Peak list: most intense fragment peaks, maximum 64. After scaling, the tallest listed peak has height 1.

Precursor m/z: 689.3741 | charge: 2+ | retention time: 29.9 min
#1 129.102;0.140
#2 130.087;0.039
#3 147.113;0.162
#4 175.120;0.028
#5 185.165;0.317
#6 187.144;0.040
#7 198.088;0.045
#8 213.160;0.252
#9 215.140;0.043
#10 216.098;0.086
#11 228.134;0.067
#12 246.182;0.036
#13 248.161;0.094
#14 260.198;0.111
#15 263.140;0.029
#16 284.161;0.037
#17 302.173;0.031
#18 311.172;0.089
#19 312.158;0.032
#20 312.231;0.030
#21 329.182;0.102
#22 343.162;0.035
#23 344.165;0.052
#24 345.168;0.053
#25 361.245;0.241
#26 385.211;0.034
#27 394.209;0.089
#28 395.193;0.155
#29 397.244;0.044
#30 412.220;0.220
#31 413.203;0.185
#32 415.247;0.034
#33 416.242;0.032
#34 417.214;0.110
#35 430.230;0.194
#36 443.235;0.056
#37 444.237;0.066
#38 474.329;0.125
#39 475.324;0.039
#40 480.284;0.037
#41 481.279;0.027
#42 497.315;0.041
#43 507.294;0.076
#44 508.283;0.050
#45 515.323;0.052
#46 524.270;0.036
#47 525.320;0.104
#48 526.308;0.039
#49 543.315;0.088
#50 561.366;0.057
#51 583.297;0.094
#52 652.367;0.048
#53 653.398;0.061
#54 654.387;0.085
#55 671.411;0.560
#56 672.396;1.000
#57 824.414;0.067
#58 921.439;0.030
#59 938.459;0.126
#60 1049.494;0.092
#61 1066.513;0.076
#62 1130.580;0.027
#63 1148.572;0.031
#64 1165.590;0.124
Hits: {"VIVQNGDKFETK": "very high, 99%"}
Formula: C61H100N16O20 | Precursor error: +2.7 ppm | Intensity explained: 27% | Protein match: Cellular retinol-binding protein type II (rbp2a, Q8UVG6) | Location: 42-53 | Taxon: Danio rerio | Order not fixed by the main ion series: V1-I2, G6-D7, F9-E10
Ions assigned:
mz,ion
129.102,y1-H2O
130.087,y1-NH3
147.113,y1
185.165,a2
213.160,b2
248.161,y2
312.231,b3
524.270,y4
583.297,y10++
652.367,y5
824.414,y7
921.439,y8-NH3
938.459,y8
1049.494,y9-NH3
1066.513,y9
1130.580,b10
1165.590,y10

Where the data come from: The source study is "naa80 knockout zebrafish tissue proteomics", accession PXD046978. The biological material was derived from Danio rerio. Recorded for this sample: material: gut; genotype: wild type. Enzyme: trypsin. Instrument used: Orbitrap Exploris 480. Fragmentation used: HCD.